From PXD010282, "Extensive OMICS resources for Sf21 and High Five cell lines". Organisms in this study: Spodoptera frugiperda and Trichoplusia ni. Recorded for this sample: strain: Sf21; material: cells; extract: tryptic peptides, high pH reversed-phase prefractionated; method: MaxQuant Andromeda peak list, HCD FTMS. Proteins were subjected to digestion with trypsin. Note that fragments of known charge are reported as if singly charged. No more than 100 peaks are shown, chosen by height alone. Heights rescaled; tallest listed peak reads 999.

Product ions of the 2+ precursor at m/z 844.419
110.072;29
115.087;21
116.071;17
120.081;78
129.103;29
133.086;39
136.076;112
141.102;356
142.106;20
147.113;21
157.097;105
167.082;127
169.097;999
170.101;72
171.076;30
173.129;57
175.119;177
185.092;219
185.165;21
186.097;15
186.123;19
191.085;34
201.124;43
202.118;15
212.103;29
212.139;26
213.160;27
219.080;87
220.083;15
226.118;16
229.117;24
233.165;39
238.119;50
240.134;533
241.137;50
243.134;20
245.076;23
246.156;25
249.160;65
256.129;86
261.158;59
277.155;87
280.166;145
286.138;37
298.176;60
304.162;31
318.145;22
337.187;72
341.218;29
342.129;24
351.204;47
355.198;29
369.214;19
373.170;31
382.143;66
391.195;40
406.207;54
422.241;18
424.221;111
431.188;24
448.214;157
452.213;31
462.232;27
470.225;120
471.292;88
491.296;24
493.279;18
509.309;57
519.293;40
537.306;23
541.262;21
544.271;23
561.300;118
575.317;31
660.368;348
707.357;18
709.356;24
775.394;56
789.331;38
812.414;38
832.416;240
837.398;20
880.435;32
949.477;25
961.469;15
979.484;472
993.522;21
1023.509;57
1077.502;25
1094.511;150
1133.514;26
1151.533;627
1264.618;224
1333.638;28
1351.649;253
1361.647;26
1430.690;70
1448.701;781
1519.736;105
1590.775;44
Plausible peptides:
1) PAAPSLGDFGDVLGSER: 0.99
Modifications: none; Theoretical neutral mass: 1686.8213 Da; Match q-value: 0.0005; Order not fixed by the main ion series: none
Assigned peaks: b(2) = 169.097, y(14) = 1448.701, y(11) = 1151.533, b(3) = 240.134, y(9) = 979.484, a(2) = 141.102, y(6) = 660.368, y(13) = 1351.649, y(8) = 832.416, y(12) = 1264.618, internal PS = 185.092, y(1) = 175.119, y(4) = 448.214, y(10) = 1094.511, internal PSL-H2O = 280.166, internal PS-H2O = 167.082, internal PSLGD = 470.225, y(5) = 561.300, b(5) = 424.221, y(15) = 1519.736, internal PS-CO = 157.097, internal APS = 256.129, immonium F = 120.081, b(2) iso1 = 170.101, b(4) = 337.187, y(14)-H2O = 1430.690, internal PSL = 298.176, a(6) = 509.309, internal SL-CO = 173.129, y(7) = 775.394, b(5)-H2O = 406.207, internal APS-H2O = 238.119, b(3) iso1 = 241.137, y(16) = 1590.775, internal SL = 201.124, y(3) = 391.195, b(6)-H2O = 519.293, internal LGD = 286.138, internal SLGD = 373.170, y(2) = 304.162, internal PSLG = 355.198, y(13)-H2O = 1333.638, internal VL = 213.160, y(11)-H2O = 1133.514, a(3) = 212.139, b(8) = 709.356, y(4)-NH3 = 431.188, y(5)-NH3 = 544.271, b(6) = 537.306, internal VL-CO = 185.165, a(2) iso1 = 142.106, internal APSL = 369.214, y(9)-H2O = 961.469, internal PS iso1 = 186.097